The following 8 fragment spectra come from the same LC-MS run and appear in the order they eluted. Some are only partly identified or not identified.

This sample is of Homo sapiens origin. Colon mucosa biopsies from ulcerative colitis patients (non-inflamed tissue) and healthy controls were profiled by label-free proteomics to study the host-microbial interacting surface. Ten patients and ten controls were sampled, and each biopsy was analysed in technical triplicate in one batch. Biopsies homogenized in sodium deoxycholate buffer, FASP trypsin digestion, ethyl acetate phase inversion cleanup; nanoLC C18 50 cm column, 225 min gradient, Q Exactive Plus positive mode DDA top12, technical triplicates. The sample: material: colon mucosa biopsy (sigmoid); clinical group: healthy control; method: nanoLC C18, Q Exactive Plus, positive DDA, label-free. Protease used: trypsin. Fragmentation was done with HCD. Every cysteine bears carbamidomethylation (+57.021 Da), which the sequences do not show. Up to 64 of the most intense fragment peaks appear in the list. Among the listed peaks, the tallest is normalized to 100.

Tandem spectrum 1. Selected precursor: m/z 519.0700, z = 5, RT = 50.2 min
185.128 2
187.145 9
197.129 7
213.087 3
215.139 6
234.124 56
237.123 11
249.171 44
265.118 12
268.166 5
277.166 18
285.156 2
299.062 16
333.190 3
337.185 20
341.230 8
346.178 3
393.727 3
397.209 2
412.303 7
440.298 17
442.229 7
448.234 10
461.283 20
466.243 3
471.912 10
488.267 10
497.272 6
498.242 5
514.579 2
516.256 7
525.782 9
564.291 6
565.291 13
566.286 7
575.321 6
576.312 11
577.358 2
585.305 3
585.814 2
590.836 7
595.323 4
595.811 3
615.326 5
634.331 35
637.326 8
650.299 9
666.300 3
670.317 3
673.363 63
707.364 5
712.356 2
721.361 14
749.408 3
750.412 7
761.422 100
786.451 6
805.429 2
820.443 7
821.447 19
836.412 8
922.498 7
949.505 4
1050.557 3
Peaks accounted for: y3 +TGR at 333.190, y4 +K at 461.283, y5 +D at 576.312, y6 +P at 673.363, y6++ at 337.185, y7 +I at 786.451, y7++ at 393.727, y8 +Y at 949.505, y9 +T at 1050.557, y9++ at 525.782, y10++ +V at 575.321, b3 +RAI at 341.230, b4 +V at 440.298, b5 +H at 577.358, b13++ at 721.361, b13-H2O++ at 712.356, a4 at 412.303, PDKT internal at 442.229
Best hit: RAIVHDNKDGTYAVTYIPDKTGR as its M+1 isotope
Posterior probability: 55%
Next best: RAIVHDN[Deamidated]KDGTYAVTYIPDKTGR [35%]
Protein: Filamin-B (FLNB, O75369); Location: 1565-1587; Neutral mass: 2590.314 Da (M+1 peak)

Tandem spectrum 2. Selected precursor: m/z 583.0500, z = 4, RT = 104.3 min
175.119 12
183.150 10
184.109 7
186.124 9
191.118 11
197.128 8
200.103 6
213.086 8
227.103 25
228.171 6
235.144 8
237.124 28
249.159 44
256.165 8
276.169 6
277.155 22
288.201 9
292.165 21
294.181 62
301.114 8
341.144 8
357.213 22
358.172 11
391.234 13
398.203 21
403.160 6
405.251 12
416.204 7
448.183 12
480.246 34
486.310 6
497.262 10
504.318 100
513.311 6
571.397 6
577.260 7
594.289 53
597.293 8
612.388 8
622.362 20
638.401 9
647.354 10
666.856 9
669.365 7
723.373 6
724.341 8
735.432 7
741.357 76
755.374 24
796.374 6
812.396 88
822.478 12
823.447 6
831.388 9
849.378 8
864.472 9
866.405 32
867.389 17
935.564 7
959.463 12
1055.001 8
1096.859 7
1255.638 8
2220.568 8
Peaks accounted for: y2 +FK at 294.181, y4 +GE at 480.246, y5 +N at 594.289, y6 +F at 741.357, y7 +A at 812.396, y8 +F at 959.463, b2 +LY at 277.155, b3 +K at 405.251, b4 +V at 504.318, y2-H2O at 276.169, y5-NH3 at 577.260, b4-H2O at 486.310, a2 at 249.159, GK internal at 186.124, VP internal at 197.128, PD internal at 213.086, PE internal at 227.103, KV internal at 228.171, YK internal at 292.165, NGE internal at 301.114, PEN internal at 341.144, YKV internal at 391.234, PDGK internal at 398.203, FNGE internal at 448.183
Best hit: LYKVPDGKPENQFAFNGEFK as its M+1 isotope
Posterior probability: 90%
Next best: nothing close
Theoretical neutral mass: 2327.1586 Da; Protein: Inorganic pyrophosphatase 2, mitochondrial (PPA2, Q9H2U2); Location: 240-259; Neutral mass: 2328.171 Da (M+1 peak); Order taken from the database: L1-Y2, P5-Q12, G17-E18, F19-K20

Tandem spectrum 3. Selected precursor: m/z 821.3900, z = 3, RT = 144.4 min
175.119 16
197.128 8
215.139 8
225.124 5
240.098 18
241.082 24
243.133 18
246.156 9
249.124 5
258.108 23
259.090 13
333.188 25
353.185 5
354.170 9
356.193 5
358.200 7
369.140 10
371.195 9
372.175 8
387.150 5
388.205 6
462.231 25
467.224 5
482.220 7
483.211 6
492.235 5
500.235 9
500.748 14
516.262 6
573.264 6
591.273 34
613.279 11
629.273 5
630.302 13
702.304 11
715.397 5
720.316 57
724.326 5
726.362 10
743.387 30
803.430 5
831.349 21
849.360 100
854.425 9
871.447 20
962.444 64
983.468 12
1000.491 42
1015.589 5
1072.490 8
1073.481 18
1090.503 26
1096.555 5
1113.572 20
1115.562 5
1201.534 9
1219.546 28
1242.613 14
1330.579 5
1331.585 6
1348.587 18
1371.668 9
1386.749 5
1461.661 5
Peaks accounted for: y1 +R at 175.119, y2 +A at 246.156, y3 +S at 333.188, y4 +E at 462.231, y5 +E at 591.273, y6 +E at 720.316, y7 +E at 849.360, y8 +L at 962.444, y9 +Q at 1090.503, y10 +E at 1219.546, y11 +E at 1348.587, y12 +L at 1461.661, b3 +KMQ at 388.205, b4 +Q at 516.262, b5 +N at 630.302, b6 +I at 743.387, b7 +Q at 871.447, b8 +E at 1000.491, b8++ at 500.748, b9 +L at 1113.572, b10 +E at 1242.613, b11 +E at 1371.668, y5-H2O at 573.264, y6-H2O at 702.304, y7-H2O at 831.349, y9-H2O at 1072.490, y9-NH3 at 1073.481, y10-H2O at 1201.534, y11-H2O at 1330.579, b5-NH3 at 613.279, b6-NH3 at 726.362, b7-NH3 at 854.425, b8-NH3 at 983.468, b8-NH3++ at 492.235, b9-NH3 at 1096.555, a6 at 715.397, EL-CO internal at 215.139, EL-H2O internal at 225.124, QE-H2O internal at 240.098, EE-H2O internal at 241.082, EL internal at 243.133, QE internal at 258.108, EE internal at 259.090, IQE-H2O internal at 353.185, QNI internal at 356.193, EEQ-H2O internal at 369.140, IQE internal at 371.195, ELE internal at 372.175, EEQ internal at 387.150, QELE internal at 500.235, y11-H2O iso1 at 1331.585
Best hit: KMQQNIQELEEQLEEEESAR as its M+1 isotope
Posterior probability: 90%
Next best: nothing close
Theoretical neutral mass: 2460.1438 Da; Protein: Myosin-9 (MYH9, P35579); Location: 940-959; Neutral mass: 2461.148 Da (M+1 peak); Order taken from the database: K1-Q3

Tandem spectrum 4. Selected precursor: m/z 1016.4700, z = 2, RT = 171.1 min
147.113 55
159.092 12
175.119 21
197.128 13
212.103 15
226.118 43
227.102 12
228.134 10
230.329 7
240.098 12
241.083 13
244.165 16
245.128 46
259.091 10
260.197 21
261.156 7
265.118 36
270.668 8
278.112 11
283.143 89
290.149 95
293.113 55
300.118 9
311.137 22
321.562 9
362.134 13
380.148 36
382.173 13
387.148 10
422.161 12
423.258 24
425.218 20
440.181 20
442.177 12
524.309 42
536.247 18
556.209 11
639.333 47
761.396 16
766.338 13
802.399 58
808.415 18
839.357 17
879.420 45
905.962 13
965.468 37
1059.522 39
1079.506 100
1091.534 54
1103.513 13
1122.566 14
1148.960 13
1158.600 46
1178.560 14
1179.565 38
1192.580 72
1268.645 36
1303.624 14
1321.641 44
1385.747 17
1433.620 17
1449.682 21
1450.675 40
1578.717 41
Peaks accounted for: y1 +K at 147.113, y2 +I at 260.197, y3 +Y at 423.258, y4 +T at 524.309, y5 +D at 639.333, y6 +Y at 802.399, y7 +Y at 965.468, y8 +N at 1079.506, y9 +I at 1192.580, y11 +EQ at 1449.682, y12 +E at 1578.717, b3 +AAF at 290.149, b7 at 839.357, y10-NH3 at 1303.624, YDT-H2O internal at 362.134, YDT internal at 380.148, AFY internal at 382.173, EEQ internal at 387.148, FYE internal at 440.181, y11 iso1 at 1450.675
Best hit: AAFYEEQINYYDTYIK as its M+1 isotope
Posterior probability: 90%
Next best: nothing close
Theoretical neutral mass: 2029.9309 Da; Protein: Ras GTPase-activating-like protein IQGAP2 (IQGAP2, Q13576); Location: 1432-1447; Neutral mass: 2030.925 Da (M+1 peak); Order taken from the database: A1-F3, E6-Q7

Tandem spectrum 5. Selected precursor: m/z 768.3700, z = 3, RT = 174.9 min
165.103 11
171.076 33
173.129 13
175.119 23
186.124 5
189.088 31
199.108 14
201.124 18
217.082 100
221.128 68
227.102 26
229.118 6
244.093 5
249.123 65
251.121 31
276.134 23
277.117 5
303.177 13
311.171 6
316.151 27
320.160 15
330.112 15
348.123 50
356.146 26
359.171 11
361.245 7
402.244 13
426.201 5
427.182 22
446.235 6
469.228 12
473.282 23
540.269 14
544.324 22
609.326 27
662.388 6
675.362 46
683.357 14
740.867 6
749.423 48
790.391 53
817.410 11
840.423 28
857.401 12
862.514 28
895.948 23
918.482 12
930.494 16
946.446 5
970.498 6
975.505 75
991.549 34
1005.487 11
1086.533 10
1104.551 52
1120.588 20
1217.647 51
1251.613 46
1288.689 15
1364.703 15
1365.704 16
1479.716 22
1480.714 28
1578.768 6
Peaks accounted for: y1 +R at 175.119, y2 +Q at 303.177, y3 +V at 402.244, y4 +A at 473.282, y5 +A at 544.324, y6 +M at 675.362, y7 +D at 790.391, y8 +K at 918.482, y9 +G at 975.505, y10 +E at 1104.551, y11 +F at 1251.613, y12 +L at 1364.703, y13 +D at 1479.716, y15++ +TV at 840.423, b2 +TD at 217.082, b3 +M at 348.123, y10-H2O at 1086.533, y16-NH3++ at 895.948, b3-H2O at 330.112, a2 at 189.088, TV-CO internal at 173.129, GK internal at 186.124, TV internal at 201.124, DL internal at 229.118, FE-CO internal at 249.123, FQ internal at 276.134, FE internal at 277.117, TVD internal at 316.151, y12 iso1 at 1365.704, y13 iso1 at 1480.714
Best hit: TDMFQTVDLFEGKDMAAVQR as its M+1 isotope
Posterior probability: 90%
Next best: nothing close
Theoretical neutral mass: 2301.0770 Da; Protein: Transgelin (TAGLN, Q01995); Location: 109-128; Neutral mass: 2302.088 Da (M+1 peak); Order taken from the database: T1-D2, F4-Q5, T6-V7

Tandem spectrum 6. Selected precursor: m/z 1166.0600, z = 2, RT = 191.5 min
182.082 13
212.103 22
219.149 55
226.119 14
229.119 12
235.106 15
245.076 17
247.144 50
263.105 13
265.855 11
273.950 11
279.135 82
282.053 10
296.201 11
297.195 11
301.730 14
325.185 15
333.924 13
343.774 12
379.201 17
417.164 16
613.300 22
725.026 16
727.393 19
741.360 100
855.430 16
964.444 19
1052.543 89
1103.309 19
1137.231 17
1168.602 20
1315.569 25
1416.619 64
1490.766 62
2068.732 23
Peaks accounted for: y3 +MTK at 379.201, y5 +SF at 613.300, y7 +GA at 741.360, y10 +PTI at 1052.543, y14 at 1490.766, b2 +FV at 247.144, a2 at 219.149, PN internal at 212.103, VE internal at 229.119, SF internal at 235.106, ED internal at 245.076, PNI internal at 325.185
Best hit: FVEDSFDPNINPTIGASFMTK as its M+1 isotope
Posterior probability: 90%
Next best: nothing close
Theoretical neutral mass: 2329.0936 Da; Protein: Ras-related protein Rab-22A (RAB22A, Q9UL26); Location: 25-45; Neutral mass: 2330.105 Da (M+1 peak); Order taken from the database: F1-V2, E3-D7, P8-N11, P12-I14, G15-A16, S17-F18, M19-K21

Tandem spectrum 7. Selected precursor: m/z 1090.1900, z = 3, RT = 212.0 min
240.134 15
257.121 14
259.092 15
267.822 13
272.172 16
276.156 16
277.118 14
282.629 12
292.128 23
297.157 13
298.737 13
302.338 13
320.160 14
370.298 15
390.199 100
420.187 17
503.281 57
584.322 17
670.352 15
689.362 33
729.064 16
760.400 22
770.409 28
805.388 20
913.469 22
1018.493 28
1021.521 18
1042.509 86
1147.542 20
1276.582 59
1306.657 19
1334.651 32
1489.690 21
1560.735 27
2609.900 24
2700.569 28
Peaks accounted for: y2 +EK at 276.156, y3 +N at 390.199, y4 +I at 503.281, y5 +W at 689.362, y6 +A at 760.400, y8 +EE at 1018.493, y9 +E at 1147.542, y10 +E at 1276.582, y12 +NV at 1489.690, y13 +A at 1560.735, b5 at 584.322, b8 +ESL at 913.469, b9 +E at 1042.509, EE internal at 259.092, YQ internal at 292.128, YQQ internal at 420.187
Best hit: GQRLEESLEYQQFVANVEEEEAWINEK as its M+1 isotope
Posterior probability: 75%
Next best: GQRLEESLEYQ[Deamidated]QFVANVEEEEAWINEK [10%]; something else [15%]
Protein: Spectrin alpha chain, non-erythrocytic 1 (SPTAN1, Q13813); Location: 1863-1889; Neutral mass: 3267.548 Da (M+1 peak)

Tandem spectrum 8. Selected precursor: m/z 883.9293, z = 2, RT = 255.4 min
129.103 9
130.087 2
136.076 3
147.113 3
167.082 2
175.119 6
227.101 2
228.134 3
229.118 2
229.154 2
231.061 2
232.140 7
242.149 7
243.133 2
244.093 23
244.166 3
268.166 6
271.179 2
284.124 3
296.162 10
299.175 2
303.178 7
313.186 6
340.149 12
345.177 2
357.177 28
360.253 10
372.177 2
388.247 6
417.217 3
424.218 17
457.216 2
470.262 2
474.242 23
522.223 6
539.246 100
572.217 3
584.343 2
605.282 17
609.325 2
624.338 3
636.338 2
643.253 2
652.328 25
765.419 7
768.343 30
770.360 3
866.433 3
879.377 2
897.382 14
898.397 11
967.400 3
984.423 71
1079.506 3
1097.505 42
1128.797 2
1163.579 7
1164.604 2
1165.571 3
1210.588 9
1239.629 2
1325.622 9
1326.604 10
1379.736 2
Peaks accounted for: y1 +R at 175.119, y2 +G at 232.140, y3 +A at 303.178, y4 +N at 417.217, y5 +G at 474.242, y6 +M at 605.282, y7 +Y at 768.343, y8 +E at 897.382, y9 +S at 984.423, y10 +L at 1097.505, y11 +L at 1210.588, y12 +D at 1325.622, b3 +QAL at 313.186, y5-NH3 at 457.216, y8-H2O at 879.377, y9-NH3 at 967.400, y10-H2O at 1079.506, b3-NH3 at 296.162, b4-NH3 at 424.218, b5-NH3 at 539.246, b6-NH3 at 652.328, b7-NH3 at 765.419, DL internal at 229.118, LQ internal at 242.149, QD internal at 244.093, LQD internal at 357.177, LQDL internal at 470.262, immonium Y at 136.076
Best hit: QALQDLLSEYMGNAGR as its M+1 isotope
Posterior probability: 75%
Next best: Q[Deamidated]ALQDLLSEYMGNAGR [10%]; something else [15%]
Protein: Catenin alpha-1 (CTNNA1, P35221); Location: 342-357; Neutral mass: 1765.844 Da (M+1 peak)